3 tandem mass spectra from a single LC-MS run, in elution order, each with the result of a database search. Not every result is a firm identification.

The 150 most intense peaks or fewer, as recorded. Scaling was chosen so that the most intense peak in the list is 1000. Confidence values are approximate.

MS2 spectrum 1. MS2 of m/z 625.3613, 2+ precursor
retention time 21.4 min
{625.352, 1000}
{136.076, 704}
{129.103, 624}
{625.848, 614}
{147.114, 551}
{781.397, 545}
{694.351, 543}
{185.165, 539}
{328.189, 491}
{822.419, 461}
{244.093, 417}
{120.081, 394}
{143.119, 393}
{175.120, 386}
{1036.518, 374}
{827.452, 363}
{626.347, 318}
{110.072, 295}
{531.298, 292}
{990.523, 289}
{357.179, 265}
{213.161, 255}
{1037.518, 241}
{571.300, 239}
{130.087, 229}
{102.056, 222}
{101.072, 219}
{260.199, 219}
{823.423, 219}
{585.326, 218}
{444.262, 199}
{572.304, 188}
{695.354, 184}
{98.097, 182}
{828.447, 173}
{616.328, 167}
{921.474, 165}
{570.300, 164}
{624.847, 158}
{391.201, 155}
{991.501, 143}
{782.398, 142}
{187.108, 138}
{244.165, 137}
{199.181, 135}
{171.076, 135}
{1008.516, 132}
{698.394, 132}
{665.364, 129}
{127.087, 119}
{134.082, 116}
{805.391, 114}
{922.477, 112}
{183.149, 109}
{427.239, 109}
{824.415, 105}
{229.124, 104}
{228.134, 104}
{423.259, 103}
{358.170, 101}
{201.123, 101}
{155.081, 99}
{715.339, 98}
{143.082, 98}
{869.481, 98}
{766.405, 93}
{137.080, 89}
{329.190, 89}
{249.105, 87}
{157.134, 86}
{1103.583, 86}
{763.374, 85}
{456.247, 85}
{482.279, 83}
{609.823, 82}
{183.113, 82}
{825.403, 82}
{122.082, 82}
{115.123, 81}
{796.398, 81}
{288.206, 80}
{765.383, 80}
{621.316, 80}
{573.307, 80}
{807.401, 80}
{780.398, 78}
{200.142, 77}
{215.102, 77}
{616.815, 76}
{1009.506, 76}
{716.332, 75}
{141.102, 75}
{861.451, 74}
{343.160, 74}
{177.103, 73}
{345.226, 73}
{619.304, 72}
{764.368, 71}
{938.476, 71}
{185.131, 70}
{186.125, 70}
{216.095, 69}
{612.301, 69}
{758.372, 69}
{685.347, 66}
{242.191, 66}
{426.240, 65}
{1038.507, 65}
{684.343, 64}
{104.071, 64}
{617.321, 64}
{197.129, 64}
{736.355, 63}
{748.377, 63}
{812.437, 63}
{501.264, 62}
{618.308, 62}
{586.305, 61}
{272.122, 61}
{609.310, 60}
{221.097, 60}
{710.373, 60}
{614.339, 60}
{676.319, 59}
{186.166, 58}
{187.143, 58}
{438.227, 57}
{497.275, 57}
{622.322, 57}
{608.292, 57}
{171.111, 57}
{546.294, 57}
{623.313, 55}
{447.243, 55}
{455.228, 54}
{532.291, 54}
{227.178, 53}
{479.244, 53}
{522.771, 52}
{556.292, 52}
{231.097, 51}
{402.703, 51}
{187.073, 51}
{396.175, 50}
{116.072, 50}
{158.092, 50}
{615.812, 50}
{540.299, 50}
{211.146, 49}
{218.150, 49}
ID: K(me)VVEDIEYLK, probability 0.90
Mass error: +9.2 ppm
Neutral mass: 1248.708 Da
Annotated peaks: immonium E 102.056 | a1 115.123 | y1-H2O 129.103 | y1-NH3 130.087 | immonium Y 136.076 | immonium Y isotope 137.080 | y1 147.114 | b2 242.191 | y2 260.199 | y3 423.259 | y7++ 455.228 | b5 585.326 | y6-NH3 763.374 | b7 827.452 | b8 990.523 | y8-NH3 991.501 | y8 1008.516 | b9 1103.583

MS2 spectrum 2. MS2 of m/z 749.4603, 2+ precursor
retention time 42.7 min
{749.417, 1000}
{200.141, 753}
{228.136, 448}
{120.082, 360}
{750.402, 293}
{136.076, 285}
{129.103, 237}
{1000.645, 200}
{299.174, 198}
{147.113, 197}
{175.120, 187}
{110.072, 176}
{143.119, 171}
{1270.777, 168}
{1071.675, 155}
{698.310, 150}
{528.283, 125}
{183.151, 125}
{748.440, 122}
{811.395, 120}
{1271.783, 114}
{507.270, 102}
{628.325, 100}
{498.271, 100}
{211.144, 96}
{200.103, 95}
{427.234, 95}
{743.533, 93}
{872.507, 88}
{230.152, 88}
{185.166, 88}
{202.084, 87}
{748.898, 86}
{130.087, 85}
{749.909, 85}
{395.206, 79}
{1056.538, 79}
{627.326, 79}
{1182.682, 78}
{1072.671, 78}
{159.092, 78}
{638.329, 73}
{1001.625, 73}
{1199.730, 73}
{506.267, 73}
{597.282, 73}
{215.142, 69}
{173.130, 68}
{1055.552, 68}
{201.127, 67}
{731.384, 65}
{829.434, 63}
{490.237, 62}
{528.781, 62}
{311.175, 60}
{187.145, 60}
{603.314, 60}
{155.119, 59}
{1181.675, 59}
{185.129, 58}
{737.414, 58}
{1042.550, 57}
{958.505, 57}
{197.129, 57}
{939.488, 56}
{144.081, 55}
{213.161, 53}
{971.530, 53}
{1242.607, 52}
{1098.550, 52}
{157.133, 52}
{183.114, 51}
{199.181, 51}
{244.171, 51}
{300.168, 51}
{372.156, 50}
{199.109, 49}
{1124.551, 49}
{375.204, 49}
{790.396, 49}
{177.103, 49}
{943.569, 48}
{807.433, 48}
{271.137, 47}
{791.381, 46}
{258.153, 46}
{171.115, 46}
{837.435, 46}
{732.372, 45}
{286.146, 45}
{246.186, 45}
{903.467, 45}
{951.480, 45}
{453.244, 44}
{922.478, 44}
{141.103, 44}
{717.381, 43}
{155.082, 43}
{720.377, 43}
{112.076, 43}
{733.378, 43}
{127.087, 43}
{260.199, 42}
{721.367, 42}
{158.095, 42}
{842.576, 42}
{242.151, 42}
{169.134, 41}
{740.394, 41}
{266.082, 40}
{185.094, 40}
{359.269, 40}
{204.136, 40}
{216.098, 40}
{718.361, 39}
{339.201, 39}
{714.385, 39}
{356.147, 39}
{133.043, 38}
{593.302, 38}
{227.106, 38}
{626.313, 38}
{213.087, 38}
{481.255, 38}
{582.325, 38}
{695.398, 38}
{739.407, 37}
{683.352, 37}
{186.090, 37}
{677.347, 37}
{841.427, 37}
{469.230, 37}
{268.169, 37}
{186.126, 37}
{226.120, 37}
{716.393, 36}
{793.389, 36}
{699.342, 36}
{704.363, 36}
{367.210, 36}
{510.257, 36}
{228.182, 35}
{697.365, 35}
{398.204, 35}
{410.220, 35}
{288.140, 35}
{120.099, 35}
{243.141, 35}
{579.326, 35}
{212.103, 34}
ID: (cam)-AVAQAGTVGTLLIVK, probability 0.70
Neutral mass: 1496.906 Da
Annotated peaks: y1-H2O 129.103 | y1-NH3 130.087 | y1 147.113 | a2 200.141 | b2 228.136 | y2 246.186 | b3 299.174 | y3 359.269 | b4 427.234 | b5 498.271 | b7-H2O 638.329 | y8 842.576 | y10 1000.645 | y11 1071.675 | y11 isotope 1072.671 | y12 1199.730 | y13 1270.777 | y13 isotope 1271.783

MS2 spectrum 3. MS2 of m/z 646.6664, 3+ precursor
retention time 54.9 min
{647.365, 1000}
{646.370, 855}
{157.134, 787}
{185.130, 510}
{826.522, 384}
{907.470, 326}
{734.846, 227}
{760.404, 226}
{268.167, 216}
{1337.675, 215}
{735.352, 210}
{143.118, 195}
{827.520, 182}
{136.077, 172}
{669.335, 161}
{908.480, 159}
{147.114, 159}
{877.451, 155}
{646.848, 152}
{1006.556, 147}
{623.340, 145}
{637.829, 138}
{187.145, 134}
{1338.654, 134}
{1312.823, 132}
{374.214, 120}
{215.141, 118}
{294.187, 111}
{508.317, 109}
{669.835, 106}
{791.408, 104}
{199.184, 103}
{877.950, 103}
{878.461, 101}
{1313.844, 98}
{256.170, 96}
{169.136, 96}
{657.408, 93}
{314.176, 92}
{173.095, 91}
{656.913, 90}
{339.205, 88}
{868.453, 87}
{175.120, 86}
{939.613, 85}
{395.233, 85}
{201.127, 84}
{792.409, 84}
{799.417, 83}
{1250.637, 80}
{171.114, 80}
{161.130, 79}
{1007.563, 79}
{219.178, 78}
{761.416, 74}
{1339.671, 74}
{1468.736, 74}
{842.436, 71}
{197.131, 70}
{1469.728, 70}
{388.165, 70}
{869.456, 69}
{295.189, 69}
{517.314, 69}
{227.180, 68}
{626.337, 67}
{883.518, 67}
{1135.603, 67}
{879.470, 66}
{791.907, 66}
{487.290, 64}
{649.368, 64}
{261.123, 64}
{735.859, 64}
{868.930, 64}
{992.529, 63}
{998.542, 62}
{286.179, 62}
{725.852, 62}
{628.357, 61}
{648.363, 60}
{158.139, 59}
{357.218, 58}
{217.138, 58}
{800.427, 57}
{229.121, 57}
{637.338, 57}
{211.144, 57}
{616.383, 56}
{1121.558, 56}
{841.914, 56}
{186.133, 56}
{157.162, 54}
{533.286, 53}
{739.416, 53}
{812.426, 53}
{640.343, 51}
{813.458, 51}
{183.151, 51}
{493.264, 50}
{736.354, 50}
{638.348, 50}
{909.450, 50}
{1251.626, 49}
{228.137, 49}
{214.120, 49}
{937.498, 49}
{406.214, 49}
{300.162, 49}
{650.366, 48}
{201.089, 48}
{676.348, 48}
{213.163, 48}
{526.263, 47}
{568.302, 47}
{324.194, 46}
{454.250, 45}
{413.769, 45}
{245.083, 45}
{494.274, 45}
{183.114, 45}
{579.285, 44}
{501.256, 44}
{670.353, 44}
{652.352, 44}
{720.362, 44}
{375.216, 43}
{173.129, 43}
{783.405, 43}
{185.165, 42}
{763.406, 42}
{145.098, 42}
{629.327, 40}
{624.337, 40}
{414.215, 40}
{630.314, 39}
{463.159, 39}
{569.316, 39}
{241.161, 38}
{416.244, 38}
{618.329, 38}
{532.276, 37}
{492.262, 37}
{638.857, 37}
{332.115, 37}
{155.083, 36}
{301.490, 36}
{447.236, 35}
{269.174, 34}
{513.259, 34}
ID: unknown
Neutral mass: 1936.977 Da

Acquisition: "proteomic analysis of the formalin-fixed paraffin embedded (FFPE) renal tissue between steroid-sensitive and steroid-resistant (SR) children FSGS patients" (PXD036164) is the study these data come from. Origin (species): Homo sapiens. Experimental condition: material: kidney biopsy, formalin-fixed paraffin-embedded; clinical group: focal segmental glomerulosclerosis (children). The protease used was trypsin. For these measurements the instrument was Q Exactive HF and fragmentation was done by HCD.